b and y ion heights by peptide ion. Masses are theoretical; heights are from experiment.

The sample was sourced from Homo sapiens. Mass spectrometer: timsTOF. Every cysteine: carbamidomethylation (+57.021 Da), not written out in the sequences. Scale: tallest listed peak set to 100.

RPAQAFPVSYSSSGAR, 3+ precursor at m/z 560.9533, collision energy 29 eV
303.178 = 48.7 = y3, 325.198 = 16.6 = b3, 336.185 = 43.9 = b6^2, 384.711 = 36.5 = b7^2, 390.210 = 10.7 = y4,
434.245 = 32.9 = b8^2, 453.257 = 22.3 = b4, 477.242 = 34.1 = y5, 477.761 = 15.7 = b9^2, 505.749 = 30.0 = y10^2,
524.294 = 52.2 = b5, 564.274 = 32.9 = y6, 602.809 = 23.4 = b11^2, 671.362 = 100.0 = b6, 727.337 = 46.0 = y7,
768.415 = 18.4 = b7, 814.369 = 47.5 = y8, 867.484 = 67.0 = b8, 913.437 = 24.6 = y9, 954.516 = 13.6 = b9,
1010.490 = 14.8 = y10, 1117.579 = 12.5 = b10

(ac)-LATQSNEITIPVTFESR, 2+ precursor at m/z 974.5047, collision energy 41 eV
227.139 = 6.0 = b2, 262.151 = 4.4 = y2, 328.187 = 8.9 = b3, 391.194 = 3.4 = y3, 456.245 = 8.0 = b4,
538.262 = 8.7 = y4, 543.277 = 7.4 = b5, 639.310 = 18.8 = y5, 657.320 = 6.2 = b6, 738.378 = 7.7 = y6,
786.363 = 31.9 = b7, 835.431 = 100.0 = y7, 899.447 = 16.6 = b8, 948.515 = 6.7 = y8, 1000.495 = 6.2 = b9,
1049.563 = 20.4 = y9, 1113.579 = 3.1 = b10, 1162.647 = 6.7 = y10, 1210.631 = 2.6 = b11, 1291.689 = 3.1 = y11,
1309.700 = 3.4 = b12, 1405.732 = 3.1 = y12, 1492.764 = 3.2 = y13

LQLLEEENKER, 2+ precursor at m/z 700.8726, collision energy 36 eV
242.150 = 61.0 = b2, 304.162 = 50.8 = y2, 355.234 = 24.6 = b3, 432.257 = 39.8 = y3, 546.299 = 72.9 = y4,
597.361 = 89.0 = b5, 675.342 = 53.4 = y5, 804.385 = 56.8 = y6, 933.427 = 100.0 = y7, 1046.511 = 74.6 = y8,
1159.595 = 26.3 = y9, 1287.654 = 36.5 = y10

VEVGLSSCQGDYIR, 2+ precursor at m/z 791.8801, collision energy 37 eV
229.118 = 100.0 = b2, 288.203 = 49.7 = y2, 328.187 = 83.0 = b3, 385.208 = 60.4 = b4, 451.266 = 52.8 = y3,
498.292 = 20.8 = b5, 566.293 = 59.1 = y4, 585.324 = 51.6 = b6, 623.315 = 27.1 = y5, 672.356 = 54.7 = b7,
832.387 = 22.6 = b8, 911.404 = 30.2 = y7, 960.445 = 44.7 = b9, 998.436 = 33.3 = y8, 1085.468 = 74.2 = y9,
1132.494 = 32.7 = b11, 1198.552 = 28.3 = y10, 1255.574 = 56.0 = y11, 1354.642 = 20.8 = y12, 1483.685 = 65.4 = y13

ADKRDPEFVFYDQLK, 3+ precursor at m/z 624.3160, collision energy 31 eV
586.294 = 100.0 = b5, 666.346 = 54.9 = y5, 812.390 = 51.7 = b7, 813.414 = 47.5 = y6, 862.918 = 89.4 = b14^2,
912.483 = 28.7 = y7, 959.458 = 46.7 = b8, 1059.551 = 58.2 = y8

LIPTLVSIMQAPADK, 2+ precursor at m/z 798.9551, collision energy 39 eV
227.175 = 21.7 = b2, 262.140 = 20.8 = y2, 324.228 = 46.0 = b3, 333.177 = 34.8 = y3, 425.276 = 22.0 = b4,
430.230 = 48.2 = y4, 501.267 = 42.2 = y5, 538.360 = 16.3 = b5, 629.325 = 50.8 = y6, 637.428 = 55.6 = b6,
724.460 = 18.5 = b7, 760.366 = 49.5 = y7, 837.544 = 13.7 = b8, 873.450 = 58.2 = y8, 960.482 = 100.0 = y9,
968.585 = 14.1 = b9, 1059.550 = 70.9 = y10, 1096.643 = 29.4 = b10, 1167.681 = 14.4 = b11, 1172.634 = 30.7 = y11,
1264.733 = 9.6 = b12, 1273.682 = 23.0 = y12, 1370.735 = 58.2 = y13

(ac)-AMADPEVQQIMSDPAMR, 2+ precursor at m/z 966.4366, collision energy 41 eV
316.133 = 58.3 = b3, 431.159 = 100.0 = b4, 474.249 = 54.2 = y4, 528.212 = 69.8 = b5, 589.276 = 86.5 = y5,
657.255 = 86.5 = b6, 676.308 = 58.3 = y6, 756.323 = 89.6 = b7, 807.349 = 84.4 = y7, 884.382 = 52.1 = b8,
920.433 = 99.0 = y8, 1012.440 = 45.8 = b9, 1048.491 = 56.2 = y9, 1125.525 = 26.0 = b10, 1176.550 = 40.6 = y10,
1256.565 = 38.5 = b11, 1404.661 = 47.9 = y12, 1458.624 = 65.6 = b13, 1501.714 = 46.9 = y13, 1616.741 = 36.5 = y14

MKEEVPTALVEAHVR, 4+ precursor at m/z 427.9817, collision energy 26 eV
274.187 = 92.7 = y2, 306.167 = 76.4 = y5^2, 355.701 = 100.0 = y6^2, 389.185 = 36.4 = b3, 411.246 = 38.2 = y3,
412.243 = 78.8 = y7^2, 482.283 = 53.3 = y4, 498.285 = 46.7 = y9^2, 518.228 = 77.6 = b4, 546.812 = 58.2 = y10^2,
611.326 = 75.8 = y5, 614.318 = 32.7 = b11^2, 617.296 = 24.2 = b5, 710.394 = 35.8 = y6, 815.397 = 36.4 = b7,
823.478 = 22.4 = y7, 886.434 = 21.8 = b8, 894.516 = 41.2 = y8, 995.563 = 89.7 = y9

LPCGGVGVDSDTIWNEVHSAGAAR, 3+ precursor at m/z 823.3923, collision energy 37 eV
335.175 = 68.3 = y7^2, 371.175 = 29.5 = b3, 374.215 = 9.6 = y4, 384.709 = 35.8 = y8^2, 428.196 = 40.2 = b4,
445.252 = 28.4 = y5, 506.252 = 100.0 = y10^2, 532.284 = 56.1 = y6, 584.286 = 57.2 = b6, 599.292 = 24.7 = y11^2,
641.308 = 17.0 = b7, 655.834 = 25.5 = y12^2, 669.343 = 28.4 = y7, 706.357 = 37.3 = y13^2, 740.376 = 32.8 = b8,
768.411 = 15.5 = y8, 807.387 = 30.6 = y15^2, 855.403 = 24.7 = b9, 864.900 = 33.2 = y16^2, 897.454 = 20.7 = y9,
914.435 = 50.2 = y17^2, 942.945 = 21.0 = y18^2, 968.947 = 24.7 = b18^2, 992.480 = 15.5 = y19^2, 1011.497 = 24.0 = y10,
1012.463 = 12.9 = b19^2, 1020.990 = 32.5 = y20^2, 1049.501 = 34.7 = y21^2, 1057.462 = 17.7 = b11, 1129.516 = 43.9 = y22^2,
1158.510 = 14.4 = b12, 1197.576 = 11.4 = y11, 1271.594 = 21.4 = b13, 1310.660 = 15.5 = y12, 1411.708 = 46.1 = y13,
1571.716 = 17.0 = b15